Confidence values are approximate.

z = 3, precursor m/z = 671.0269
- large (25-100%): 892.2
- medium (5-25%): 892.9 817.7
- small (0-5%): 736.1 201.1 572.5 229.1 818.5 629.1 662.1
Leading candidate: DIC(mmts)YDVLGLLDKFLIPK
Confidence in the match: high, 90%
Other candidates: n/a
Modified residues: methylthio (MMTS) blocking on C3
Elemental formula: C94H151N19O25S2
Error: +0.9 ppm
Explained intensity: 82%
Bond coverage: 4 of 16
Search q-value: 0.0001
Organism: Bemisia tabaci
Measured neutral mass: 2010.059 Da
Residues the ladder does not order: D1-I2, D5-L7, G8-K17
Fragment matches:
201.1,a2
229.1,b2
572.5,y10(2+)
736.1,y13(2+)
817.7,y14(2+)
892.2,y15(2+)

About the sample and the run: The sample derives from Bemisia tabaci. Conditions of this sample: material: whole adult insects; medium: cotton seedlings. Proteins were cut into peptides with trypsin. The spectra were recorded on LTQ Orbitrap Velos. Fragments were measured at unit resolution, so match them within 0.5 m/z.